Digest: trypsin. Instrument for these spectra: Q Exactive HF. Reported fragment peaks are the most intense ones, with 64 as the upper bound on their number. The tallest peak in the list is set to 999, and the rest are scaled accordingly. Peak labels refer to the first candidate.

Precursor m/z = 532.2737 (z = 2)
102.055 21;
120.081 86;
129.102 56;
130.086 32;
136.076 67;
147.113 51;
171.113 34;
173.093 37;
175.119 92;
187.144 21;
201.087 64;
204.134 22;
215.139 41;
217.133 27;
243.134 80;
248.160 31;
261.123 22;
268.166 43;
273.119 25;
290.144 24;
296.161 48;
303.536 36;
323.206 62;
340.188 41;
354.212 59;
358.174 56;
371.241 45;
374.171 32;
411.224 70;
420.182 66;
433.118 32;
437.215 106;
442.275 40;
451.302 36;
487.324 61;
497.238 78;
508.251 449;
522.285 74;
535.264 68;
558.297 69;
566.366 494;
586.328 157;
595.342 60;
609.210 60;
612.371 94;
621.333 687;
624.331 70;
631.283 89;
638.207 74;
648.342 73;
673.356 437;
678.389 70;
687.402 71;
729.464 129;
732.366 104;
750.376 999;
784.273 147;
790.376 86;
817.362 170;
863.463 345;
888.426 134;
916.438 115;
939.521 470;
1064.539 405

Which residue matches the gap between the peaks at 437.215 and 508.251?
The match is alanine (A): gap 71.036, residue mass 71.037.

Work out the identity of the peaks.
y6 at 750.376 | y5 at 621.333 | y4 at 508.251 | y7 at 863.463 | y3 at 437.215 | y6-H2O at 732.366 | y1 at 175.119 | immonium F at 120.081 | y3-NH3 at 420.182 | b2 at 201.087 | b3-H2O at 296.161 | a2 at 173.093 | y2-NH3 at 273.119 | y2 at 290.144 | a1 at 102.055

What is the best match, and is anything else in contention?
EAIELAFDR - very strong, 99%

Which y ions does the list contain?
y1, y2, y3, y4, y5, y6 and y7.